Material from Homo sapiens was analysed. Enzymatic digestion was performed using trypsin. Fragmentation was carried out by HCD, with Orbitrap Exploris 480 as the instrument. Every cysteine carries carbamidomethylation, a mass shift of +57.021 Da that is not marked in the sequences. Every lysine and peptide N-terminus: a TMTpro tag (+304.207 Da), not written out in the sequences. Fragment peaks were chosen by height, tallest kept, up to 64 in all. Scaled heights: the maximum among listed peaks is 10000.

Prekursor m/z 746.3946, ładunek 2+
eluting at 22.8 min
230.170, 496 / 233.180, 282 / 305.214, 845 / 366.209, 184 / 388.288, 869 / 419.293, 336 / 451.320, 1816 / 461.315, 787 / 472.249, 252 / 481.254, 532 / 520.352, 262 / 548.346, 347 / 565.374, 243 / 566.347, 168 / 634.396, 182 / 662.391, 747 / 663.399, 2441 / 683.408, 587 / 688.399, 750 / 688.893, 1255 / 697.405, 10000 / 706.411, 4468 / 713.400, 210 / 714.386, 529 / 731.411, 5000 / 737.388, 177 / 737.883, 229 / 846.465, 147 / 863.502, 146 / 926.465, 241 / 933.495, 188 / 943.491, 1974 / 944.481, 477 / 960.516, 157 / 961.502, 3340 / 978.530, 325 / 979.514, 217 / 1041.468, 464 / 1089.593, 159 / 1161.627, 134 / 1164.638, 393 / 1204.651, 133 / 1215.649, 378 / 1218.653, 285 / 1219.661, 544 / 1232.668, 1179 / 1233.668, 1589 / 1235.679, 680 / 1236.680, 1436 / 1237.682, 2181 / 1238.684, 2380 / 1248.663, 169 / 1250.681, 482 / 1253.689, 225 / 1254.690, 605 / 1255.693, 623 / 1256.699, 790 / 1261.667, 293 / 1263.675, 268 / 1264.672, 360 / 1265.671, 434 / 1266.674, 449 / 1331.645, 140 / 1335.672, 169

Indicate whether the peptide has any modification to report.
Yes, as follows: phosphorylation on S4.

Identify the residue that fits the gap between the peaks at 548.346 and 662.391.
Peak-to-peak difference 114.045; matches asparagine (N), residue mass 114.043.

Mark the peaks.
451.32	y(1)
566.35	y(2)
663.40	y(3)
461.32	b(1)
548.35	b(2)
662.39	b(3)
1041.47	b(6)
846.47	y(5)-H3PO4
933.50	y(6)-H3PO4
731.41	b(4)-H3PO4
366.21	b(4)-H3PO4²⁺
943.49	b(6)-H3PO4
472.25	b(6)-H3PO4²⁺
520.35	a(2)
634.40	a(3)
697.41	precursor-H3PO4²⁺
737.39	precursor-H2O²⁺
737.88	precursor-NH3²⁺
305.21	tag ion

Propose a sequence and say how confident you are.
RSNS(+79.97)PDK 99%

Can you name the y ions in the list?
y1, y2 and y3.